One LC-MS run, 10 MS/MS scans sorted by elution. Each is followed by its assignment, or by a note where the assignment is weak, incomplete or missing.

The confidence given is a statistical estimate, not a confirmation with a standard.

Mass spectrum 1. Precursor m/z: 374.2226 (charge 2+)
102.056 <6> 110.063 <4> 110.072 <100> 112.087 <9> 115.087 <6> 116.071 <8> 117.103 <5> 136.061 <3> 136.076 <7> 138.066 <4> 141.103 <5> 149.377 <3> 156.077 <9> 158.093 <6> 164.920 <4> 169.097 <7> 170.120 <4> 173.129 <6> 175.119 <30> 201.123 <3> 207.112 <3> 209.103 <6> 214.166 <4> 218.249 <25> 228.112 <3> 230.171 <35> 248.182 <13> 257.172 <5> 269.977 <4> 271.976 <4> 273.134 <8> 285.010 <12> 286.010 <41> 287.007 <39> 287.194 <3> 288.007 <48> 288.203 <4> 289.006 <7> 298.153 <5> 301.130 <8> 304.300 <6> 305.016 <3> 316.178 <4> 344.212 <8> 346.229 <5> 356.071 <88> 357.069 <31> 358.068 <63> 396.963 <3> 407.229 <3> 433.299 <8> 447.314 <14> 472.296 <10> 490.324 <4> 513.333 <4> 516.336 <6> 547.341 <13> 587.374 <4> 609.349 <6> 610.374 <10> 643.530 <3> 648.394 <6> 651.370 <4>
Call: unidentified

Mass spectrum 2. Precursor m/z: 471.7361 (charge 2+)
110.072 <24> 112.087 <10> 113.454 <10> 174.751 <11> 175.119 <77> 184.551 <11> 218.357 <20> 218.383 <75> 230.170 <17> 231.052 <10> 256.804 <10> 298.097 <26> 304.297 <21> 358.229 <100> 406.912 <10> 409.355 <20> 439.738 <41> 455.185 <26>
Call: not identified

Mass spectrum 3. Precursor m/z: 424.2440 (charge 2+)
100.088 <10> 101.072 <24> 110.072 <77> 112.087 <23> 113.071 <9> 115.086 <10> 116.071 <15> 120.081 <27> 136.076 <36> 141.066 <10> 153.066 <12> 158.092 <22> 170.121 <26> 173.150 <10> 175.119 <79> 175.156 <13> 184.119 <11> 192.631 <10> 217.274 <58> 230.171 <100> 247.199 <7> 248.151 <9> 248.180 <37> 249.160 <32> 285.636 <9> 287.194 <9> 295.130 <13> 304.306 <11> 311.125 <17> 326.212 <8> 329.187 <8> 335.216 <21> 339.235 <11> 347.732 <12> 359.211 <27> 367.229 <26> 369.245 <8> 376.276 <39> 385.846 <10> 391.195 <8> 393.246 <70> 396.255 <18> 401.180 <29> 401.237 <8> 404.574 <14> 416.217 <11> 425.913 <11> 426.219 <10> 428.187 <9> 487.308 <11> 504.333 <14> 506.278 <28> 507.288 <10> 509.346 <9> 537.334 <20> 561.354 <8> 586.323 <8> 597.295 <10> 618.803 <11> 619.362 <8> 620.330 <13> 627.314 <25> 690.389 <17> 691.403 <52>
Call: none found

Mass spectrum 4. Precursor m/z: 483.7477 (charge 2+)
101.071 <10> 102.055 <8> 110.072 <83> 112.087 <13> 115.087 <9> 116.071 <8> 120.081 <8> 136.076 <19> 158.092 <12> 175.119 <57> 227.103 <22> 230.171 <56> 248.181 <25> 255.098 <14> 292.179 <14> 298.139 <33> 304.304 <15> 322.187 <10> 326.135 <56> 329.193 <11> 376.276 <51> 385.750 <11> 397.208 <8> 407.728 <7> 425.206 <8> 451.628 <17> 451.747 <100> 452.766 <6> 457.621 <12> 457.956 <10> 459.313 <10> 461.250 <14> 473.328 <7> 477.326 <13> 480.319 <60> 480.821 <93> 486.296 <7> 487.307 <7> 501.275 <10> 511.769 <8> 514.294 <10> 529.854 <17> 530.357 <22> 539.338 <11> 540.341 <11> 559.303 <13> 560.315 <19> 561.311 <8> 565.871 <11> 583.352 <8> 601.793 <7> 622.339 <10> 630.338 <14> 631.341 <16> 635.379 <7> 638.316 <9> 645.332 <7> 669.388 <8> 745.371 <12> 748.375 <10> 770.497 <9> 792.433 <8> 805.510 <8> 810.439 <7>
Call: no peptide assigned

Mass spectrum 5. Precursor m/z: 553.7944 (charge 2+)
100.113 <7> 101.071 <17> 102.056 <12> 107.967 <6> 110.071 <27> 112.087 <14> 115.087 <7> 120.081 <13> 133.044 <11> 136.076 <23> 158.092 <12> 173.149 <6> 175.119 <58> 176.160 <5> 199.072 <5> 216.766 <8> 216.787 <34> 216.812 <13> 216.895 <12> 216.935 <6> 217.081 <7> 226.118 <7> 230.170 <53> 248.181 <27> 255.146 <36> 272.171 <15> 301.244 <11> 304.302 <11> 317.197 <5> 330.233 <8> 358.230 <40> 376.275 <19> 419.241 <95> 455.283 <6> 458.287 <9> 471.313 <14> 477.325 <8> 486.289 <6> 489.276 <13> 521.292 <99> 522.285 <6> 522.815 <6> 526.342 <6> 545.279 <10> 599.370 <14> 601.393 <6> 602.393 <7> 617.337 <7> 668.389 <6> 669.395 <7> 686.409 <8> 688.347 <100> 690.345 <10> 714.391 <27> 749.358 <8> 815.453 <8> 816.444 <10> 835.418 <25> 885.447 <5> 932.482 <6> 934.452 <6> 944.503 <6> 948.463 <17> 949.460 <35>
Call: (tmt)-QQSDFPR
Probability: 45%
Labelled peaks: 175.119: y1 +R | 272.171: y2 +P | 419.241: y3 +F | 749.358: y6 +QSD | 358.230: b1 +(tmt)-Q | 486.289: b2 +Q | 688.347: b4 +SD | 835.418: b5 +F | 158.092: y1-NH3 | 255.146: y2-NH3 | 330.233: a1 | 458.287: a2 | 545.279: parent-NH3(2+) | 101.071: immonium Q | 112.087: immonium R-NH3 | 120.081: immonium F | 230.170: tag ion
Further peaks fit a co-eluting peptide: (tmt)-QLQSEQPQTAAAR [z=3] - 471.313: b2 | 489.276: y5 | 599.370: b3 | 617.337: y6 | 686.409: b4 | 714.391: y7 | 815.453: b5

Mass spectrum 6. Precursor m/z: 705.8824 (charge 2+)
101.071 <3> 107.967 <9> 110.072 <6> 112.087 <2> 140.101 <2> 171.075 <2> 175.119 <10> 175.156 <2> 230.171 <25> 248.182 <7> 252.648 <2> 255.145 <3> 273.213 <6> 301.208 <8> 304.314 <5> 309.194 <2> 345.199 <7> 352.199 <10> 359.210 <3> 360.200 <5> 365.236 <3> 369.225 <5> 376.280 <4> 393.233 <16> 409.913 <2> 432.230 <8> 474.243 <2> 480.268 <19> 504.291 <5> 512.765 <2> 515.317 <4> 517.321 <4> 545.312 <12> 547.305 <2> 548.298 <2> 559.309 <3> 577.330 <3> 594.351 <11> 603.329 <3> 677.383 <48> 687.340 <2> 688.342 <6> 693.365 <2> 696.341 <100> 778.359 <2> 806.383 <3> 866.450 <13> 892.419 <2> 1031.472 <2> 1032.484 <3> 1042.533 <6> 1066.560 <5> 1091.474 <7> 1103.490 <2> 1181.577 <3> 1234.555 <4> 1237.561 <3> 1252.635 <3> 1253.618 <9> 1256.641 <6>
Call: (tmt)-DSLPANSQPPR
Probability: 50%
Labelled peaks: 175.119: y1 +R | 369.225: y3 +PP | 866.450: y8 | 1066.560: y10 +SL | 345.199: b1 +(tmt)-D | 432.230: b2 +S | 545.312: b3 +L | 1042.533: b8 | 255.145: y2-NH3 | 352.199: y3-NH3 | 517.321: a3 | 101.071: immonium Q | 112.087: immonium R-NH3 | 230.171: tag ion

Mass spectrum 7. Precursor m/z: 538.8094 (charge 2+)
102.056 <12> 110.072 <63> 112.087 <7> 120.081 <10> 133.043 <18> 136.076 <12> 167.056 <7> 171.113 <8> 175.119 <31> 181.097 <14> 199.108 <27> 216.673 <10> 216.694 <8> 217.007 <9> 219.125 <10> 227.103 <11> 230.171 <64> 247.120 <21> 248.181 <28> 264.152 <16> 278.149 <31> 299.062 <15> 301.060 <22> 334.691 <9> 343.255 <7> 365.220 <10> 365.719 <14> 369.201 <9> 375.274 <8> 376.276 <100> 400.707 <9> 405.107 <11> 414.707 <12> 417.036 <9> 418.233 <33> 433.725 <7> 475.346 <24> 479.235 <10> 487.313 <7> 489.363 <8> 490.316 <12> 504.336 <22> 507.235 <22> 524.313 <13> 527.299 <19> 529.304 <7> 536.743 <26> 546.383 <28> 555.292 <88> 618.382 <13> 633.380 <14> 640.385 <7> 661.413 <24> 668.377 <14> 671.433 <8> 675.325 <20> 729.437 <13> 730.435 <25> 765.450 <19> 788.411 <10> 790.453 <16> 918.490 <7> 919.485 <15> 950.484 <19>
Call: (tmt)-INIANM(ox)R
Probability: 30%
Lower-ranked matches: (tmt)-LNTLC(cam)AR (prob. 5%)
Labelled peaks (best match): 175.119: y1 +R | 507.235: y4 +ANM(ox) | 343.255: b1 +(tmt)-I | 112.087: immonium R-NH3 | 230.171: tag ion

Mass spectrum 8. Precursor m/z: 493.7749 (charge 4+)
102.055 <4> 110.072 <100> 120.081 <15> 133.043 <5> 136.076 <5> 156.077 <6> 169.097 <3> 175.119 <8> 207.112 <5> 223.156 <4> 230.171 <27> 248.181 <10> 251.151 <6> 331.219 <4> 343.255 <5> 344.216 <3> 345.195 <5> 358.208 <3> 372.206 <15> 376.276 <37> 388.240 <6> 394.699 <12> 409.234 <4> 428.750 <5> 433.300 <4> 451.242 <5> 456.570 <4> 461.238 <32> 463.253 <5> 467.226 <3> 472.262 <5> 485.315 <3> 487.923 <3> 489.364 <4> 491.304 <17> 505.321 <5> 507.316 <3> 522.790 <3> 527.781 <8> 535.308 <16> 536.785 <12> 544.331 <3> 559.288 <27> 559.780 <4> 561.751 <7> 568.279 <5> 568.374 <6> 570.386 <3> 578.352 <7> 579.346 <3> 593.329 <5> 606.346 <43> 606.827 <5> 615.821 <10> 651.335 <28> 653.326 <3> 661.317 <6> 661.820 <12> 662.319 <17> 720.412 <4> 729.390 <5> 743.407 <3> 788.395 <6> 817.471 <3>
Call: unidentified

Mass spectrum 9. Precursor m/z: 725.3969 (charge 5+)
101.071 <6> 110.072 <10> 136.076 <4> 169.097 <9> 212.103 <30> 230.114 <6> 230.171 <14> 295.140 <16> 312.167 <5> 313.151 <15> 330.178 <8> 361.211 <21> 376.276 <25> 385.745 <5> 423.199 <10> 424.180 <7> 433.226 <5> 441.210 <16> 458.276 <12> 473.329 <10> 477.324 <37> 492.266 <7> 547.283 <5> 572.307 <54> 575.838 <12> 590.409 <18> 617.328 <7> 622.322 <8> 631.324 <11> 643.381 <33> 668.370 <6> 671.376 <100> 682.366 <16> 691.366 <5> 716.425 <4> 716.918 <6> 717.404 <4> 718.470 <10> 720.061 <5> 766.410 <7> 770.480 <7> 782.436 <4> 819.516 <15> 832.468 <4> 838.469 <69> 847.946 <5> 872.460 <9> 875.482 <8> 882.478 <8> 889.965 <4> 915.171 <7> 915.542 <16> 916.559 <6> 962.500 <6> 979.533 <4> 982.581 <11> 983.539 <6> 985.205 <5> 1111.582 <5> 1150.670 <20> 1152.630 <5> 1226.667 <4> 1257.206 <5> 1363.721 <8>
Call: unidentified

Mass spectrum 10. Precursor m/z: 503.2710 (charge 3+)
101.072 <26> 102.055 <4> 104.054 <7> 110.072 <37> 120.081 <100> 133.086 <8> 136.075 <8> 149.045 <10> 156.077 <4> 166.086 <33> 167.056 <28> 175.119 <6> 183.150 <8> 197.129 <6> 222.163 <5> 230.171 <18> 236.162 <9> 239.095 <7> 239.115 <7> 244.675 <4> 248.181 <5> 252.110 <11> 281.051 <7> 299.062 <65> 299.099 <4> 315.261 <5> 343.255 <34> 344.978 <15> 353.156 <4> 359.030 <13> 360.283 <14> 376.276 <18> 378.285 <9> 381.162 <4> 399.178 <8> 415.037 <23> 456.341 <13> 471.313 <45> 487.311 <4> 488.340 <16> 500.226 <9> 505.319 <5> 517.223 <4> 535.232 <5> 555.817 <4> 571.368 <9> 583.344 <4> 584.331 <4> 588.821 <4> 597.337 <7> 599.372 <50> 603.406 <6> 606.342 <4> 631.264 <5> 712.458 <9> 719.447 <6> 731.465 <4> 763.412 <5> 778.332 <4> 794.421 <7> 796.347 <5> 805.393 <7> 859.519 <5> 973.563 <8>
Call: not identified

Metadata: The sample analysed here came from Rattus norvegicus. The sample: material: adenohypophysis; multiplexed conditions: negative control and GnRH (gonadorelin) treated. The peptides result from digestion with trypsin. The instrument was Q Exactive HF, and the fragmentation method was HCD.